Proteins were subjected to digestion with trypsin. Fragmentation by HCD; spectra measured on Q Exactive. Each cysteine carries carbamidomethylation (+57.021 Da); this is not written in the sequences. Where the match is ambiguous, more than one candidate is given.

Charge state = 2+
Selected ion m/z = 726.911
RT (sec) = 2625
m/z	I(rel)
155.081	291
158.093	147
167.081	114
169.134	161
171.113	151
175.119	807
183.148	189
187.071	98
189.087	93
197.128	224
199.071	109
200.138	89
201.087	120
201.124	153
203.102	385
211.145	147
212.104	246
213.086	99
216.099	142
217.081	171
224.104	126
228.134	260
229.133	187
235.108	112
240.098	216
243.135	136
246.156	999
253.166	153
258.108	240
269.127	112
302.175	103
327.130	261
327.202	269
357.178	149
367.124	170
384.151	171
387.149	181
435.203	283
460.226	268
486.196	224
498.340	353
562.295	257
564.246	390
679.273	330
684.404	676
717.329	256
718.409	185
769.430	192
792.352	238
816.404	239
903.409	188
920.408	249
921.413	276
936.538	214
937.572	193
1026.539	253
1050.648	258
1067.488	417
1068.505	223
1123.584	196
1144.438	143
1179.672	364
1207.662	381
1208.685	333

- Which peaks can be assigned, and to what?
  175.119 → y1
246.156 → y2
684.404 → y6
187.071 → b2
258.108 → b3
387.149 → b4
1207.662 → b11
158.093 → y1-NH3
240.098 → b3-H2O
1179.672 → a11

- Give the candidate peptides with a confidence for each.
  EGAELLRPVLEAR (prob. 99%)
Probably co-isolated: GPNDFQLDEMER, charge 2, m/z 725.82; its peaks: b2 155.081, b4 384.151, y3 435.203, y4 564.246, y5 679.273, y6 792.352, y7 920.408, y8 1067.488